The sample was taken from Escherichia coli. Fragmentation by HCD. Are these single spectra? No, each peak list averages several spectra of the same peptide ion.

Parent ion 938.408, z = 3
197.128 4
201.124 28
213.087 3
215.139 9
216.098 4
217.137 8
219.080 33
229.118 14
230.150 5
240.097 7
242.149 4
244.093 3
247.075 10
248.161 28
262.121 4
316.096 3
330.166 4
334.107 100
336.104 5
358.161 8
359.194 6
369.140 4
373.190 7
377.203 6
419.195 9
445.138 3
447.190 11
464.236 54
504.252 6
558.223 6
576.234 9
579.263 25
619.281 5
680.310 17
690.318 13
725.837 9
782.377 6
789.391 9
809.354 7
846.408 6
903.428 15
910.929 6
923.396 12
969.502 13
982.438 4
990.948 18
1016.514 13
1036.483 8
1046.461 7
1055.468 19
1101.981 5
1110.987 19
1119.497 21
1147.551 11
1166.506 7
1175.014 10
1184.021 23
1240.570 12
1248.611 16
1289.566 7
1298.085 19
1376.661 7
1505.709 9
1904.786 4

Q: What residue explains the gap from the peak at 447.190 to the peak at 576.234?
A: The step is 129.044; glutamate (E) has residue mass 129.043 and matches it.

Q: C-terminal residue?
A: Lysine [K].

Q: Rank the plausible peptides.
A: SMDLEQEC(cam)EQLREELNETN(deam)SETK [99%]

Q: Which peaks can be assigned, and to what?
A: 248.161: y2+; 377.203: y3+; 464.236: y4+; 579.263: y5+; 680.310: y6+; 809.354: y7+; 923.396: y8+; 1036.483: y9+; 725.837: y12++; 782.377: y13++; 846.408: y14++; 910.929: y15++; 990.948: y16++; 1055.468: y17++; 1119.497: y18++; 1184.021: y19++; 1240.570: y20++; 219.080: b2+; 334.107: b3+; 447.190: b4+; 576.234: b5+; 230.150: y2-H2O+; 359.194: y3-H2O+; 982.438: y16-NH3++; 1046.461: y17-H2O++; 1110.987: y18-NH3++; 1175.014: y19-H2O++; 1289.566: y21-NH3++; 316.096: b3-H2O+; 558.223: b5-H2O+; 419.195: a4+; 201.124: internal DL-CO; 216.098: internal NE-CO; 229.118: internal DL; 242.149: internal QL; 244.093: internal NE; 247.075: internal MD; 358.161: internal DLE

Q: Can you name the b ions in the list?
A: b2, b3, b4 and b5.

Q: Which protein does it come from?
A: DNA-directed RNA polymerase subunit beta' (rpoC, P0A8T7), residues 191 to 213.

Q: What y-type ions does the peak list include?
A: y2, y3, y4, y5, y6, y7, y8, y9, y12, y13, y14, y15, y16, y17, y18, y19 and y20.